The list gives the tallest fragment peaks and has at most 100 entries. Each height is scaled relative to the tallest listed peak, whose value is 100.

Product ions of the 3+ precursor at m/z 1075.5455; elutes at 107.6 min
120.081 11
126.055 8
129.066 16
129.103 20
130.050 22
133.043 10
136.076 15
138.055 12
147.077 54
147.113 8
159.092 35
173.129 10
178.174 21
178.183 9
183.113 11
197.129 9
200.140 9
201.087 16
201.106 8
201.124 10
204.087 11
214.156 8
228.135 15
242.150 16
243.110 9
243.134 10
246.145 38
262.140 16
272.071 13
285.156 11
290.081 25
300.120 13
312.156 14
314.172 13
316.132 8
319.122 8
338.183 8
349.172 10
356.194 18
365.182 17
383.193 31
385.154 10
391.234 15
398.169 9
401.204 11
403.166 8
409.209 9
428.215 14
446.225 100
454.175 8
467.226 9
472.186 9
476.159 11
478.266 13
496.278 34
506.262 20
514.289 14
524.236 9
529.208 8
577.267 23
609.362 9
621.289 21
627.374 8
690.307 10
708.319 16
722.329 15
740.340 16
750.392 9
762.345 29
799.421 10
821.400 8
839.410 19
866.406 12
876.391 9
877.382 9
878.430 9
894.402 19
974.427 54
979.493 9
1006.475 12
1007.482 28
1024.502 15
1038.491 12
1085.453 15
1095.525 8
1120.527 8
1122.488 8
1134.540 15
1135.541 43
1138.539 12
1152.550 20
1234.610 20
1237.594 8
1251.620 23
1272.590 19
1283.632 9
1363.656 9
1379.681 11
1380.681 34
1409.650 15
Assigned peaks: 147.077 y1 +Q | 246.145 y2 +V | 1283.632 y11 | 1380.681 y12 +P | 201.087 b2 +EA | 314.172 b3 +L | 401.204 b4 +S | 514.289 b5 +I | 627.374 b6 +I | 799.421 b8 +GD | 129.066 y1-H2O | 130.050 y1-NH3 | 228.135 y2-H2O | 356.194 y3-H2O | 1363.656 y12-NH3 | 383.193 b4-H2O | 496.278 b5-H2O | 609.362 b6-H2O | 312.156 internal-PVD | 391.234 internal-PPPV | 409.209 internal-PPVD | 506.262 internal-PPPVD | 524.236 internal-PPVDD | 621.289 internal-PPPVDD | 159.092 immonium W
Sequence: EALSIIGDINTTTVSTPMPPPVDDSWLQVQ, high, 90%
Elemental formula: C142H226N34O49S
Explained intensity: 30%
Cleavages seen: 10 of 29
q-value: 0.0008
Observed mass: 3223.615 Da
Specificity: one end was not made by the enzyme
Order taken from the database: E1-A2, G7-D8, I9-M18, P20-Q28

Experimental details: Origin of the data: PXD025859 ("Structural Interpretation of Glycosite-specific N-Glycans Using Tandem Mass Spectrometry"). Conditions of this sample: organism: Mus musculus; material: brain; treatment: untreated; extract: MAX glycopeptide enrichment. The digestion used trypsin. The instrument in this experiment was Orbitrap Fusion Lumos; ions were fragmented by HCD.